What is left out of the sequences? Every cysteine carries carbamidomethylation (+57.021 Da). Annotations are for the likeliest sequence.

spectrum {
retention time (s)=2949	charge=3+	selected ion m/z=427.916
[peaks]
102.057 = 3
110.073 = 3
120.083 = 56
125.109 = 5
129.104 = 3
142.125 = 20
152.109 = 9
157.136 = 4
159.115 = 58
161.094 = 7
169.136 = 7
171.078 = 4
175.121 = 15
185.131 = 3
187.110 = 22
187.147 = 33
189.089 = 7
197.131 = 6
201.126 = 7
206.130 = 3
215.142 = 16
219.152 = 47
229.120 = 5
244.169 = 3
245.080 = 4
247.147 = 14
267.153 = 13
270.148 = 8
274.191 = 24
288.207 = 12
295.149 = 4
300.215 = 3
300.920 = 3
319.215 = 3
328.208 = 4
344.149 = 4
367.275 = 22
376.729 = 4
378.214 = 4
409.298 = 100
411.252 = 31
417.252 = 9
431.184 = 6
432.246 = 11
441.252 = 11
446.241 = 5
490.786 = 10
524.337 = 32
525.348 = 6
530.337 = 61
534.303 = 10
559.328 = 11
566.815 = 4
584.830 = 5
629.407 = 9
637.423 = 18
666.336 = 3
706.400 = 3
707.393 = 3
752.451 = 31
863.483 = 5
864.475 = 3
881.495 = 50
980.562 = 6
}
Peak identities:
175.121 y1 +R
274.191 y2 +V
411.252 y3 +H
206.130 y3(2+)
524.337 y4 +I
637.423 y5 +I
319.215 y5(2+)
752.451 y6 +D
376.729 y6(2+)
881.495 y7 +E
441.252 y7(2+)
980.562 y8 +V
490.786 y8(2+)
534.303 y9(2+) +S
584.830 y10(2+) +T
215.142 b2 +LT
863.483 y7-H2O
864.475 y7-NH3
432.246 y7-H2O(2+)
197.131 b2-H2O
187.147 a2
344.149 int VED
431.184 int SVED
102.057 immonium E
110.073 immonium H
Sequence: LTSVEDIIHVR
Confidence: 0.99
Mods: none
Matched intensity: 38%
Backbone bonds with an ion: 10 of 10
Protein match: D-3-phosphoglycerate dehydrogenase (RAK27_00855, A0AAW9JU40)
Protein positions: 378-388
Organism: Carnobacterium maltaromaticum

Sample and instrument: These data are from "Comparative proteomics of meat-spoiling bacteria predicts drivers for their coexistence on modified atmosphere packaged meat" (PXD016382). Sample details: material: bacterial cells; medium: meat simulation medium; time: exponential growth phase. Peptides were produced with trypsin as the protease. Run on Q Exactive HF-X, fragmented with HCD.